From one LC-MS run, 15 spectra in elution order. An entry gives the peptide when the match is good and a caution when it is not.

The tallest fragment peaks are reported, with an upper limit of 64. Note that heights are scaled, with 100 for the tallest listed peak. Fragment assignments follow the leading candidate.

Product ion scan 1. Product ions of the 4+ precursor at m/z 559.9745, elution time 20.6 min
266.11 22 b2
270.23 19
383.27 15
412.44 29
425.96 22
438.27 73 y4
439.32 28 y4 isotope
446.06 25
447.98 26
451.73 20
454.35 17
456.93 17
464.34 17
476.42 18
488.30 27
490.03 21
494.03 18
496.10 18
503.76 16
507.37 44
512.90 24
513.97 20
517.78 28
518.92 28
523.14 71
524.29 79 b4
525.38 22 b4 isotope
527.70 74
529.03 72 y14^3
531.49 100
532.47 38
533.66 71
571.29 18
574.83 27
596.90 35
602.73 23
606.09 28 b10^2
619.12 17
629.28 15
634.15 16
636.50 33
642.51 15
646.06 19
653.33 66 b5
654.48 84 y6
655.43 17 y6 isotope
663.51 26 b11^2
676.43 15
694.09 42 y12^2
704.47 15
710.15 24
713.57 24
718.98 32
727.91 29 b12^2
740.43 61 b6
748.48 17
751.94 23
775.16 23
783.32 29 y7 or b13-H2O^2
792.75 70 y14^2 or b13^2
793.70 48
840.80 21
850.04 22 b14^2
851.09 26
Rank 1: HQEEESE(-18.01)TEEDEEDTPGHK (45%); or HQEEES(-18.01)ETEEDEEDTPGHK (10%); or HQEEESETE(-18.01)EDEEDTPGHK (10%); or HQEEESETEE(-18.01)DEEDTPGHK (10%)
The site of the modification is ambiguous.

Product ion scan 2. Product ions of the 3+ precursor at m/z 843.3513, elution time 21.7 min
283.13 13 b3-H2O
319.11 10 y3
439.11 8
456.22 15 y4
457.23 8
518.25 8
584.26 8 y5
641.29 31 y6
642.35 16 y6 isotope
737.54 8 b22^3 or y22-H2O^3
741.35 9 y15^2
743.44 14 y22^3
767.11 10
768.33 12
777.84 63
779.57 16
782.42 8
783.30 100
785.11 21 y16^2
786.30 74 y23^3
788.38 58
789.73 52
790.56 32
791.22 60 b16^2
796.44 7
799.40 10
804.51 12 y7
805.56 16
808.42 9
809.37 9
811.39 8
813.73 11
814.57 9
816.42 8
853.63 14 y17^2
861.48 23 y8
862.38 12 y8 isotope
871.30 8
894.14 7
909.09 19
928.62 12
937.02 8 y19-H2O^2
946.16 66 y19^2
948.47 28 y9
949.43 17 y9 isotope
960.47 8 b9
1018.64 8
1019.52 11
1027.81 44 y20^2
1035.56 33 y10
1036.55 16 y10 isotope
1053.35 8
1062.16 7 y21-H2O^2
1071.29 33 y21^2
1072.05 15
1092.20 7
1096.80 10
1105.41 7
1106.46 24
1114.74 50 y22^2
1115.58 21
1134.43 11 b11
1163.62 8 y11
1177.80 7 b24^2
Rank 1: S(+27.99)GQSSYGQHSSGSSQSSGYGQHGSR (50%); or (+27.99)-SGQSSYGQHSSGSSQSSGYGQHGSR (25%)
The site of the modification is ambiguous.

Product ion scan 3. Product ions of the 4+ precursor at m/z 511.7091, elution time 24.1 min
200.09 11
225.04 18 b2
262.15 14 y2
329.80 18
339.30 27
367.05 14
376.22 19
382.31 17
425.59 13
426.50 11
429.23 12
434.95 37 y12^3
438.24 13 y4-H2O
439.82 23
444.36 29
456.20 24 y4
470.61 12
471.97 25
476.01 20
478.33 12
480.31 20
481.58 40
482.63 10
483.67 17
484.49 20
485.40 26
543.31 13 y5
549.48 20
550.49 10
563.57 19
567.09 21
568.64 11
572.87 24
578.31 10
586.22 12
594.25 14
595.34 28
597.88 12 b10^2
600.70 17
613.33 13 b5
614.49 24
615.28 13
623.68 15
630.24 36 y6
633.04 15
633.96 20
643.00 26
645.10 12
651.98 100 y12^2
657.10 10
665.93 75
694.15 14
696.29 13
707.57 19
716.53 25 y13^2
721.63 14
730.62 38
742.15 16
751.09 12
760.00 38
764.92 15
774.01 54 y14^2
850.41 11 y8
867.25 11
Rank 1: HSSWS(+27.99)EGEEHGYSSGHSR (50%); or HSS(+27.99)WSEGEEHGYSSGHSR (20%); or (+27.99)-HSSWSEGEEHGYSSGHSR (10%); or HS(+27.99)SWSEGEEHGYSSGHSR (5%)
The site of the modification is ambiguous.
Protein: Filaggrin-2 (FLG2, Q5D862) | Location: 131-148

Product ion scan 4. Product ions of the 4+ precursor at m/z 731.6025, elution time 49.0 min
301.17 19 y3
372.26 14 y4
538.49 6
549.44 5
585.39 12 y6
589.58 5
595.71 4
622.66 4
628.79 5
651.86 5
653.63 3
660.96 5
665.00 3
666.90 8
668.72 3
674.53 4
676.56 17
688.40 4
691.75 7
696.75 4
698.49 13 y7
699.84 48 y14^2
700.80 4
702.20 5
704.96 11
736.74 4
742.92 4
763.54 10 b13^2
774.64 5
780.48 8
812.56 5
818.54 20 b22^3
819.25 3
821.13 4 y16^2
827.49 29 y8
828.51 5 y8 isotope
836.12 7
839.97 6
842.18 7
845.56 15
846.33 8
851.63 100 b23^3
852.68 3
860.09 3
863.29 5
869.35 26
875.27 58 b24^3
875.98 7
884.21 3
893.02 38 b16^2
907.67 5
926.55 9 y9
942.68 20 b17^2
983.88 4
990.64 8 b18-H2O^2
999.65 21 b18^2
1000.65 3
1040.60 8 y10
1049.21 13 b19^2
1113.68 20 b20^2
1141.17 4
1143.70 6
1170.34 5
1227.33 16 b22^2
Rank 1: (+27.99)-NHKEEMSQLTGQNSGDVNVEINVAPGK (25%); or NHKEEMSQLT(+27.99)GQNSGDVNVEINVAPGK (25%); or NHKEEMS(+27.99)QLTGQNSGDVNVEINVAPGK (15%); or NHKEEMSQLTGQNS(+27.99)GDVNVEINVAPGK (15%)
The site of the modification is ambiguous.

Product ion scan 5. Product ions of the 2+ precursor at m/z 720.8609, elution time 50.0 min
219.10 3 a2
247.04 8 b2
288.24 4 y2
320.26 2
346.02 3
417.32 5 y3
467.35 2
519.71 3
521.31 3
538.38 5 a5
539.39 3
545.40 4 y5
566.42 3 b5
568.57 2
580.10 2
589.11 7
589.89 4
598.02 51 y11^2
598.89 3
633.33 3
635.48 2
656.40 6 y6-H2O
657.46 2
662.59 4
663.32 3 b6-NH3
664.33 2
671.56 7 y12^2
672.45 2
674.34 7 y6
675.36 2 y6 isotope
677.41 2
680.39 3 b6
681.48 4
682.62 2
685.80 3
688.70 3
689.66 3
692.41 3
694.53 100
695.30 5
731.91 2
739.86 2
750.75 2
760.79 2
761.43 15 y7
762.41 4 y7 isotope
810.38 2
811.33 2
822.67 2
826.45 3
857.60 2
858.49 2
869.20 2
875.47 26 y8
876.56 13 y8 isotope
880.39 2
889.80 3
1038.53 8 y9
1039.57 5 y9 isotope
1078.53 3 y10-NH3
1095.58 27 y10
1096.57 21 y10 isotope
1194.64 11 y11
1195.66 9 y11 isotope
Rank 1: VFVGYNST(+27.99)GAELR (90%)
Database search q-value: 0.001

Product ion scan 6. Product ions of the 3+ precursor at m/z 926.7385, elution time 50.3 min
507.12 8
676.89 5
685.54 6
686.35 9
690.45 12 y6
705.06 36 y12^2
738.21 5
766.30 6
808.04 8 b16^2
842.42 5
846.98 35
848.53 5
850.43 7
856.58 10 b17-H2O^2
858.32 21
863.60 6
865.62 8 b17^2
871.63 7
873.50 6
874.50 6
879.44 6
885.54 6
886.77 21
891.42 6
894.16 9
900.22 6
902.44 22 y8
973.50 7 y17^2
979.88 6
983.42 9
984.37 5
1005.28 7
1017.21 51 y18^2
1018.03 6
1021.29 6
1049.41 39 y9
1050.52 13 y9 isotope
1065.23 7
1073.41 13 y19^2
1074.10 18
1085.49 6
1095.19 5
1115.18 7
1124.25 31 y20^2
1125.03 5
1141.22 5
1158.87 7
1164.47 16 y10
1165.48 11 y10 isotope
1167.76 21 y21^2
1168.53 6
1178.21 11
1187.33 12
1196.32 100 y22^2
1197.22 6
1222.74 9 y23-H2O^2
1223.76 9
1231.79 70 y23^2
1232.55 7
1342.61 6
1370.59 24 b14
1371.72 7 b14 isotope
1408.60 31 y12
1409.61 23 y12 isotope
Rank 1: MGQAGSTISNSHAQPFDFPDDS(+27.99)QNAK (80%)

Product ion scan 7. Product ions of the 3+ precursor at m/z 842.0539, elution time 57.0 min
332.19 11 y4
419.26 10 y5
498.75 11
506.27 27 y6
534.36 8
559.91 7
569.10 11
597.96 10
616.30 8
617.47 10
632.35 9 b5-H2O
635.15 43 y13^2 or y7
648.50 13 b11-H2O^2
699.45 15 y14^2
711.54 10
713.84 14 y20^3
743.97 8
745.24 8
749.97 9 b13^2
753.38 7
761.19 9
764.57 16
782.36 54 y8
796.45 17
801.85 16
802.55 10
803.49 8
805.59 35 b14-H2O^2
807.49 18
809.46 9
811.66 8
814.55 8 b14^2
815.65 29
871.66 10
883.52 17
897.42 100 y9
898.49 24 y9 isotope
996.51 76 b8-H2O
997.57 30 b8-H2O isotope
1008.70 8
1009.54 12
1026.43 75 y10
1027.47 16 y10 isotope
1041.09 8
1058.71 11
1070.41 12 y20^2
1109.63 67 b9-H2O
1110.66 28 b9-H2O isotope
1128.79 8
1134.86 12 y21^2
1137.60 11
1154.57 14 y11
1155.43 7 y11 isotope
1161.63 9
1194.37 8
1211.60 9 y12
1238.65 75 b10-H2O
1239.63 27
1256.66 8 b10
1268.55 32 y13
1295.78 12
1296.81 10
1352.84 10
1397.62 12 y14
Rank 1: E(+14.02)IETYHNLLEGGQEDFESSGAGK (50%); or EIE(+14.02)TYHNLLEGGQEDFESSGAGK (40%)
The site of the modification is ambiguous.
Protein: Keratin, type I cytoskeletal 9 (KRT9, P35527) | Location: 450-472

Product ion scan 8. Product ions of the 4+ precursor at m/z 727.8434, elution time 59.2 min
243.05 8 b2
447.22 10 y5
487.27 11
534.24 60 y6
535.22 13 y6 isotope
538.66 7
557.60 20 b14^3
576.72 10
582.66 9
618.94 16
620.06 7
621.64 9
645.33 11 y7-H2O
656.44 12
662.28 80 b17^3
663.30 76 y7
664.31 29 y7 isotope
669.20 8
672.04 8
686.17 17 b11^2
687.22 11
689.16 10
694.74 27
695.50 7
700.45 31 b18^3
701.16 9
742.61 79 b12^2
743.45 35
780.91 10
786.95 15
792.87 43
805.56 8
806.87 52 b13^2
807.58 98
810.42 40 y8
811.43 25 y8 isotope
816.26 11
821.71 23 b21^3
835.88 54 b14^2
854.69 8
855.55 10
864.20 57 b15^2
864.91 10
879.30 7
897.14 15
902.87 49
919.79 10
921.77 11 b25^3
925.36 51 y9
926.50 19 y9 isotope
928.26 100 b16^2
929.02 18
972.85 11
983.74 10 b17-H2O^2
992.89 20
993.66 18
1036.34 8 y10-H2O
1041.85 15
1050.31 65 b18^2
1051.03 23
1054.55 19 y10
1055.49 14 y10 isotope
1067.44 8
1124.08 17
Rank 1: LEKEIETYHNLLEGGQEDFESS(+27.99)GAGK (55%); or LEKEIETYHNLLEGGQEDFES(+27.99)SGAGK (30%)
The site of the modification is ambiguous.
Protein: Keratin, type I cytoskeletal 9 (KRT9, P35527) | Location: 447-472

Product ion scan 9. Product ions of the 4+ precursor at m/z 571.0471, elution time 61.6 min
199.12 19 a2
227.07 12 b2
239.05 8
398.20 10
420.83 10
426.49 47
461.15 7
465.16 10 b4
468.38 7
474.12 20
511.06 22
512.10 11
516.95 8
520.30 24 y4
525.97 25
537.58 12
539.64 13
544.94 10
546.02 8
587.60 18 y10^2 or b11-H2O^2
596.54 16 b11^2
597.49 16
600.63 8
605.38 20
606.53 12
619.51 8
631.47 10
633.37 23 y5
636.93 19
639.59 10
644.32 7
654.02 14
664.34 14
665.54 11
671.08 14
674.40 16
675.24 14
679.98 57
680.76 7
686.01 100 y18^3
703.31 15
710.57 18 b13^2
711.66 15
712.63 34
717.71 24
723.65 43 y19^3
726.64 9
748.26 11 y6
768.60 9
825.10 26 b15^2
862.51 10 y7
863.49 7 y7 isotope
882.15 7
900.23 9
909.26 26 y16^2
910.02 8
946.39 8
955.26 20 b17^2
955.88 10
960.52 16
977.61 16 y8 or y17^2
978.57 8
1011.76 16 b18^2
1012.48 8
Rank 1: IITHPNFNGNT(-18.01)LDNDIM(+15.99)LIK (70%); or IITHPNFNGNTLD(-18.01)NDIM(+15.99)LIK (10%)
The site of the modification is ambiguous.
Protein: Trypsin (P00761) | Location: 78-97

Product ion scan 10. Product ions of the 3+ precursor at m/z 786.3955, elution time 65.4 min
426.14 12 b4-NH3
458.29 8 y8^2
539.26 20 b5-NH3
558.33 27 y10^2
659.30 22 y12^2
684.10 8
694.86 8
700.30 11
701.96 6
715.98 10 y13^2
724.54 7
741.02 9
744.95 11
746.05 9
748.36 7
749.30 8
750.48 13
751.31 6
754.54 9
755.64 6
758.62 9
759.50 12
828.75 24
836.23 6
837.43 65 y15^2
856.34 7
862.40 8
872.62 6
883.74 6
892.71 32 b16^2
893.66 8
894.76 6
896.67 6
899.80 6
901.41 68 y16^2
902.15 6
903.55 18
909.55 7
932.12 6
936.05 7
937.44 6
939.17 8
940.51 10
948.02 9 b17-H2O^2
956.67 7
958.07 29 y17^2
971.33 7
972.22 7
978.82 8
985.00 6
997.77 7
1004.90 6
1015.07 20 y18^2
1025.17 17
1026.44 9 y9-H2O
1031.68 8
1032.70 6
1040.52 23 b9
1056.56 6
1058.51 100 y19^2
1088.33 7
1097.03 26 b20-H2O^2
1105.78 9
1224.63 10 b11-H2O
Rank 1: QISNLQQS(+27.99)ISDAEQRGENALK (80%)

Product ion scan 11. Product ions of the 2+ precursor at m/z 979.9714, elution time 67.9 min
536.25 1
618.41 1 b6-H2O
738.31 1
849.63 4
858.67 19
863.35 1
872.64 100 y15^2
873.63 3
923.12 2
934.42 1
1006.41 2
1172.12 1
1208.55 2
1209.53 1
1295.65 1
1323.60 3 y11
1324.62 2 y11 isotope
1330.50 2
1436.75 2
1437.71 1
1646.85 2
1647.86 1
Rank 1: NTPPILDSDGT(+27.99)YFLYSK (15%); or NTPPILDSDGTYFLYS(+27.99)K (15%); or NTPPILDS(+27.99)DGTYFLYSK (5%)
The site of the modification is ambiguous.

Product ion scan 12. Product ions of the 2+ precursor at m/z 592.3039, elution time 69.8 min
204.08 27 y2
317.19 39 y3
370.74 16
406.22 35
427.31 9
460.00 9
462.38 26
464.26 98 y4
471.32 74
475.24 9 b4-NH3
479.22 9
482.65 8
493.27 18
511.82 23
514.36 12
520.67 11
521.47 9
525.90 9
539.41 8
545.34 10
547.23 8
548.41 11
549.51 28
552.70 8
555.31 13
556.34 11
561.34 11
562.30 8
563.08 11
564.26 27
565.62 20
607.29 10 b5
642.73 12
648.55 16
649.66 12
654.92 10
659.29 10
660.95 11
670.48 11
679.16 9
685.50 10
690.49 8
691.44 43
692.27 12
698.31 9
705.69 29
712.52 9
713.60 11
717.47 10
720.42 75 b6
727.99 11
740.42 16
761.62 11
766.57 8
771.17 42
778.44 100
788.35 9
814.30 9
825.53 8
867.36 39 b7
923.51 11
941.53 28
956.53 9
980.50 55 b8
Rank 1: (+27.99)-YVSNDIFLGK (80%); or YVS(+27.99)NDIFLGK (5%)
The site of the modification is ambiguous.
Protein: Uncharacterized protein (Nfib, Q8C7G6) | Location: 47-56

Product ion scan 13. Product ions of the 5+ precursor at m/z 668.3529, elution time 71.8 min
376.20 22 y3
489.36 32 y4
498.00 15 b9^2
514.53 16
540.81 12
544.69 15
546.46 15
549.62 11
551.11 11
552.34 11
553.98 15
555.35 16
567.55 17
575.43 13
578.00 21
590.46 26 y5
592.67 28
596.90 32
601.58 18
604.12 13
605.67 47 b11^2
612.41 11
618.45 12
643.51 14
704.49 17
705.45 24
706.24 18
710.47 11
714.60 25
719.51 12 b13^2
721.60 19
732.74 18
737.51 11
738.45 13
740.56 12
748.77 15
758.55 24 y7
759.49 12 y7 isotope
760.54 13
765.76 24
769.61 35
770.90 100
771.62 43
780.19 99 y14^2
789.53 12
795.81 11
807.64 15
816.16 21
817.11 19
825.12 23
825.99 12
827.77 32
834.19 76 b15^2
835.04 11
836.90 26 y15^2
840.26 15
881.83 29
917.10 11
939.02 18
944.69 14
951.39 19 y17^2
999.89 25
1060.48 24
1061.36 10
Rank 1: IITHPNFNGNTLDNDIMLIKLS(+27.99)SPATLNSR (15%); or IITHPNFNGNTLDNDIMLIKLSS(+27.99)PATLNSR (15%)
The site of the modification is ambiguous.

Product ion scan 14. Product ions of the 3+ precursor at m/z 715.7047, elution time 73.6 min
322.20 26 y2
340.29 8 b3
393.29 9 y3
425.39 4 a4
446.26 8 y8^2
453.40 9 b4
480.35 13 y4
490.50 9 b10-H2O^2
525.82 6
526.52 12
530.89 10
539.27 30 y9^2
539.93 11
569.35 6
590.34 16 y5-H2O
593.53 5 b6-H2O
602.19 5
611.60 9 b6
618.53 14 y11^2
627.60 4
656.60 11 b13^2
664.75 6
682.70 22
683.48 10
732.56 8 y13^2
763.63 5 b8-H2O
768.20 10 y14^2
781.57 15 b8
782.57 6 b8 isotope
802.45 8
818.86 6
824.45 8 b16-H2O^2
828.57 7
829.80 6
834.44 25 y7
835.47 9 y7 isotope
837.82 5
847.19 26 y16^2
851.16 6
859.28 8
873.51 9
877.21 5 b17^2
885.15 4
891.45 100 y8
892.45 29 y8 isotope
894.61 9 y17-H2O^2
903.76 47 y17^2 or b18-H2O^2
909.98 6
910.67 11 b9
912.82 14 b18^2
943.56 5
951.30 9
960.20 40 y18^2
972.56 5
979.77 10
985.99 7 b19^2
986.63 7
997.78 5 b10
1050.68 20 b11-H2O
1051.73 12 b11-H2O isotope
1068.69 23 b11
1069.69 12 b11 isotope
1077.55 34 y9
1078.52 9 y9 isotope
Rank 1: ILLLGTAVESAWGDE(-18.01)QSAFR (35%); or ILLLGTAVESAWGD(-18.01)EQSAFR (35%); or ILLLGTAVESAWGDEQS(-18.01)AFR (15%)
The site of the modification is ambiguous.

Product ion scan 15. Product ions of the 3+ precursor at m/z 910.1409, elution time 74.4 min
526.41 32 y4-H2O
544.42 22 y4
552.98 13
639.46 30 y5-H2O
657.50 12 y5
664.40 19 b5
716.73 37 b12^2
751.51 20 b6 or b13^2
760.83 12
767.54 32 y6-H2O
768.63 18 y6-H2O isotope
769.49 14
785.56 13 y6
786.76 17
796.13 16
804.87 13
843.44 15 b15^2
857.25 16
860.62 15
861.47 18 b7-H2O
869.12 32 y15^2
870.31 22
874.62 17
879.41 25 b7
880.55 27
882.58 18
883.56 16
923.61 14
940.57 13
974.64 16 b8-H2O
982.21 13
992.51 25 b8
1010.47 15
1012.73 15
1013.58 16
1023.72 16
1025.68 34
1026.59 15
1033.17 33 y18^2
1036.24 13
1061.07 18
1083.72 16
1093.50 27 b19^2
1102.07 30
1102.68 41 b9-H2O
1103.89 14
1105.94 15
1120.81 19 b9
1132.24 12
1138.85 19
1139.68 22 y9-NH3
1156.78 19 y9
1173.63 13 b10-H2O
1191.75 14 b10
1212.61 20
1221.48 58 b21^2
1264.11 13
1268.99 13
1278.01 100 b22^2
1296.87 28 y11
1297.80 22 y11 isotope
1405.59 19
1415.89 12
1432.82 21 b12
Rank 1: YC(+57.02)VQLSQIQAQIS(-18.01)ALEEQLQQIR (45%); or YC(+57.02)VQLSQIQAQISALE(-18.01)EQLQQIR (20%); or YC(+57.02)VQLSQIQAQISALEE(-18.01)QLQQIR (20%)
The site of the modification is ambiguous.
Protein: Keratin, type I cytoskeletal 10 (KRT10, P13645) | Location: 400-422

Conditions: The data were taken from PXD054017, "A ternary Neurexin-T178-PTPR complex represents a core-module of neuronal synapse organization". Species listed for the study: Mus musculus and Rattus norvegicus. The sample: material: brain membrane fraction; treatment: affinity purification with anti-XKR6; method: Orbitrap Elite, CID top10. The enzyme used for digestion was trypsin. The fragment scans are low resolution (about ±0.5 m/z).